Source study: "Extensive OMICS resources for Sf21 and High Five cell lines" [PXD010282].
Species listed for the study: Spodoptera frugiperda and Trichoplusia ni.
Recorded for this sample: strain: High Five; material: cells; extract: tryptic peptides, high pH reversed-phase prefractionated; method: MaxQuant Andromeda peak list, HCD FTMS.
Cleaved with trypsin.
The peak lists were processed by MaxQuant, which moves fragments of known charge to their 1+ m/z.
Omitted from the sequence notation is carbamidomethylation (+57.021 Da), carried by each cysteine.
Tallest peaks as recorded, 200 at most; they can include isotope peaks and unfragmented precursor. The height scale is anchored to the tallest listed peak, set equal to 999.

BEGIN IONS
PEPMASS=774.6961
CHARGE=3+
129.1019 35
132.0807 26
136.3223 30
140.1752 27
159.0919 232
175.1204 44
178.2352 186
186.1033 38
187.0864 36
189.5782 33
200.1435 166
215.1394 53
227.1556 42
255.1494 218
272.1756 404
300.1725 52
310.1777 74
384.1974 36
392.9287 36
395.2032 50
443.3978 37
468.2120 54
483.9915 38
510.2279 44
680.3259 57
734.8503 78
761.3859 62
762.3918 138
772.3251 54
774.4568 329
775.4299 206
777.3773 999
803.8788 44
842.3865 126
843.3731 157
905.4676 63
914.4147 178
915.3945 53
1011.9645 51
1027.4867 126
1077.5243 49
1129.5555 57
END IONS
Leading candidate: WLADTEDMVNNQKPPSADYK
How sure: probable, 90%
Molecular formula: C101H152N26O35S
Intensity explained: 44%
Backbone bonds with an ion: 6 of 19
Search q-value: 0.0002
Measured neutral mass: 2321.066 Da
Order taken from the database: W1-L2, A3-E6, D7-Q12, P15-D18, Y19-K20
Fragment annotation:
129.1019,y1-H2O+
159.0919,imm(W)
272.1756,a2+
300.1725,b2+
310.1777,y2+
468.2120,internal PPSAD
680.3259,y6+
777.3773,y7+
803.8788,y14++
905.4676,y8+
1011.9645,y18++
1129.5555,y10-H2O+